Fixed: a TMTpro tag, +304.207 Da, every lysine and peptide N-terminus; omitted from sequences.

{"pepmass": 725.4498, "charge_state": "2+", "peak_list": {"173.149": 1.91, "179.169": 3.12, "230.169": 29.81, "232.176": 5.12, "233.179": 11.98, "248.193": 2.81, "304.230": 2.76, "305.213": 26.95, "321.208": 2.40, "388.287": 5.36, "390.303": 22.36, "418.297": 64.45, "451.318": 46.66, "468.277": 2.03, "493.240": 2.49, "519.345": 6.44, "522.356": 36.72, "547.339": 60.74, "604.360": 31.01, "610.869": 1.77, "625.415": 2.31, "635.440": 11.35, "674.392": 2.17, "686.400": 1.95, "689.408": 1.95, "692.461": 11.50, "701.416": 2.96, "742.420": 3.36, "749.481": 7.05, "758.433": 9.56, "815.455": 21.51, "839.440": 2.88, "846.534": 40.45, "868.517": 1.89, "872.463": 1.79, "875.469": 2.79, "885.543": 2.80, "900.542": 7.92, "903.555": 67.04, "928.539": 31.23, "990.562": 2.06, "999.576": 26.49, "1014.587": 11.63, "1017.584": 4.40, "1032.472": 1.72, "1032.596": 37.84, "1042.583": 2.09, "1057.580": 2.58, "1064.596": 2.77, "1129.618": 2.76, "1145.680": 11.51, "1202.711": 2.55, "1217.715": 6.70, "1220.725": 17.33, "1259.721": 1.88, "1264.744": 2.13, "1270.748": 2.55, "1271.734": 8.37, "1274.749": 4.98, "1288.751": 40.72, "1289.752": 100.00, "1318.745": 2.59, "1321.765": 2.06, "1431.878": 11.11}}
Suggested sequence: LEGPGGLAK - confident, 99%
Chemical formula: C53[13C]14H114N12[15N]4O18
Calculated monoisotopic mass: 1448.8848 Da
Intensity explained: 64%
Cleavages seen: 8 of 8
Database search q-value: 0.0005
Precursor neutral mass: 1448.885 Da
Ions assigned: cleaved tag = 305.213, a(1) = 390.303, b(1) = 418.297, y(1) = 451.318, a(2) = 519.345, y(2) = 522.356, b(2) = 547.339, b(3) = 604.360, y(3) = 635.440, y(4) = 692.461, b(4) = 701.416, y(5) = 749.481, b(5) = 758.433, b(6) = 815.455, y(6) = 846.534, a(7) = 900.542, y(7) = 903.555, b(7) = 928.539, b(8) = 999.576, y(8)-H2O = 1014.587, y(8) = 1032.596

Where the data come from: Biological source: Mus musculus. Digestion: trypsin. Instrument = Orbitrap Fusion Lumos.